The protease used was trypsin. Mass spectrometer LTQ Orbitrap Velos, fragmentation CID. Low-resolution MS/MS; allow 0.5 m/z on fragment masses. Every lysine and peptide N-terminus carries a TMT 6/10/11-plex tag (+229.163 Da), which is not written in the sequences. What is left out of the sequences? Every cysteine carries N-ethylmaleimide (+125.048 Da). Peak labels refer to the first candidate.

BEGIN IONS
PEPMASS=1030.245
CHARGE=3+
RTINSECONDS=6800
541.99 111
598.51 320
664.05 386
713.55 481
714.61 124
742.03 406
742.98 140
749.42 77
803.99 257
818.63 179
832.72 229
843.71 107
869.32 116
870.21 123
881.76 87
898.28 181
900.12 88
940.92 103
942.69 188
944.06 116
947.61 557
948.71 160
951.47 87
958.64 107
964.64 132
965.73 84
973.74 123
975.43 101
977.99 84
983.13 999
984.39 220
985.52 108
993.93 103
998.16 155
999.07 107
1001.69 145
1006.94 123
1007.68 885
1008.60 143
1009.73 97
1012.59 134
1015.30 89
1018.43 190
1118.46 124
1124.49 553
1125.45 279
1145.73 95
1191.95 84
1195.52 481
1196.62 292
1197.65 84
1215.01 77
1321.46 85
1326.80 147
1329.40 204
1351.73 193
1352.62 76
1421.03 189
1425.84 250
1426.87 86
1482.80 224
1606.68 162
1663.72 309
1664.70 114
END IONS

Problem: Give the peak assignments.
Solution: y6+ = 749.42; y9+ +PFM = 1124.49; y10+ +A = 1195.52; y12+ +GV = 1351.73; y15+ +PGT = 1606.68; y15++ = 803.99; y16+ +G = 1663.72; y17++ +V = 881.76; b6++ = 541.99; b7++ +I = 598.51; b8+ +M = 1326.80; b8++ = 664.05; b9+ +V = 1425.84; b9++ = 713.55; b10+ +G = 1482.80; b10++ = 742.03; b14++ = 898.28; b16++ +VA = 983.13; b22++ = 1329.40; b15++ or y18++ = 947.61; y9+ isotope = 1125.45; y10+ isotope = 1196.62; y12+ isotope = 1352.62; b9+ isotope = 1426.87; y16+ isotope = 1664.70

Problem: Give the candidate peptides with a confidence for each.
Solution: {"KPTTPVIMVGPGTGVAPFMGFIQER": 0.99}

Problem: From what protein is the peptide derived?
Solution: NADPH--cytochrome P450 reductase (Por, P37040), residues 523 to 547.